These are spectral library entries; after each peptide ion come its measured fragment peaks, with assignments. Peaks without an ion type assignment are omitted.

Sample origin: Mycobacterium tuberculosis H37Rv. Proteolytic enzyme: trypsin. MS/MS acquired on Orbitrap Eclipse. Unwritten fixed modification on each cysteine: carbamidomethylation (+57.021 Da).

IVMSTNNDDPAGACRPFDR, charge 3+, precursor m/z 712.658
[175.119,125] y1
[185.165,300] a2
[191.085,15] internal MS-CO
[213.160,158] b2
[219.080,13] internal MS
[344.202,14] b3
[489.733,17] y8 2+
[525.255,13] y9 2+
[534.269,57] y4
[564.773,32] y10-H2O 2+
[565.268,49] y10-NH3 2+
[573.779,999] y10 2+
[613.288,13] internal PAGACR
[622.287,14] y11-H2O 2+
[622.784,16] y11-NH3 2+
[631.293,163] y11 2+
[688.806,49] y12 2+
[737.316,18] y13-NH3 2+
[745.827,75] y13 2+
[794.336,28] y14-NH3 2+
[802.849,95] y14 2+
[833.372,13] y6-NH3
[844.861,18] y15-NH3 2+
[853.373,114] y15 2+
[887.881,19] y16-H2O 2+
[888.378,45] y16-NH3 2+
[896.888,253] y16 2+
[904.404,12] y7-NH3
[953.402,25] y17-H2O 2+
[953.900,51] y17-NH3 2+
[961.434,28] y8-NH3
[962.409,354] y17 2+
[1011.941,48] y18 2+
[1032.467,12] y9-NH3
[1087.476,14] b10
[1128.539,19] y10-H2O
[1129.522,47] y10-NH3
[1146.543,38] y10
Confidence: almost certain

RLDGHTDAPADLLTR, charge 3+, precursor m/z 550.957
[110.071,125] Imm-H
[157.108,87] y1-H2O
[175.119,273] y1
[217.083,69] internal TD
[253.167,82] b2-NH3
[290.154,190] b5 2+
[331.675,70] b6-H2O 2+
[340.678,113] b6 2+
[385.219,137] b3
[389.186,222] b7-H2O 2+
[393.231,285] y7 2+
[398.192,999] b7 2+
[424.706,108] b8-H2O 2+
[433.711,306] b8 2+
[442.243,147] b4
[502.337,202] y4
[544.957,176] prec-H2O 3+
[545.291,206] prec-NH3 3+
[575.275,89] b11 2+
[579.299,155] b5
[617.364,223] y5
[688.399,469] y6
[785.454,832] y7
[795.379,194] b7
[856.488,273] y8
[866.410,147] b8
[971.515,155] y9
Confidence: almost certain